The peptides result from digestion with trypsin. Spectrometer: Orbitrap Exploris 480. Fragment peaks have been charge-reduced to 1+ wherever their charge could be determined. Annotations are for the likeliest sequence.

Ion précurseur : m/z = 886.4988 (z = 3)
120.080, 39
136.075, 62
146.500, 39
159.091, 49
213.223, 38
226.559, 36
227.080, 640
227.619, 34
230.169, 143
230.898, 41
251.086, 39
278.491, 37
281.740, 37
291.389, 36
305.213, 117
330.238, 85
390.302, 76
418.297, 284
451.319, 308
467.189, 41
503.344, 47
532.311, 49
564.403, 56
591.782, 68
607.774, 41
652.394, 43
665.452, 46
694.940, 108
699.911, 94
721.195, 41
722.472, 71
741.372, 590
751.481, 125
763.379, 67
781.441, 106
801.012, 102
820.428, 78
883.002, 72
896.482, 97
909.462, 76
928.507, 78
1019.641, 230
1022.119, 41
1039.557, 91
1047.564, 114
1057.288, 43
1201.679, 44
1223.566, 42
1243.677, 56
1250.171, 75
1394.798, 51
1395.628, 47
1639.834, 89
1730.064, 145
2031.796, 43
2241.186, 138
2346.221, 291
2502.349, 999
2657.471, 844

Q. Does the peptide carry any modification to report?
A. Yes: a TMTpro tag on the N-terminus and a TMTpro tag on K18.

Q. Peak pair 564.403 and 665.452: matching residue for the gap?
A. Delta = 101.049; match: threonine (T) (residue mass 101.048).

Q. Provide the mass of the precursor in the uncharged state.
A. 2656.475 Da, calculated as (m/z − 1.00728) × 3.

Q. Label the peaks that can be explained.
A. 451.319 [y1] | 564.403 [y2] | 665.452 [y3] | 722.472 [y4] | 1019.641 [y7] | 418.297 [b1] | 652.394 [b3] | 781.441 [b4] | 763.379 [b10^2] | 390.302 [a1] | 2657.471 [prec] | 120.080 [immonium F] | 136.075 [immonium Y] | 305.213 [cleaved tag]

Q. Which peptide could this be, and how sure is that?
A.
1) (+304.21)-IYAENPDRDFLPSIGTLK(+304.21) (99%)

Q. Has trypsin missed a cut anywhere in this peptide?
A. 1 missed: after R8.

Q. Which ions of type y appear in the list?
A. y1, y2, y3, y4 and y7.

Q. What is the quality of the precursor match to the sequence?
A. Computed m/z 886.4980, giving +0.9 ppm error.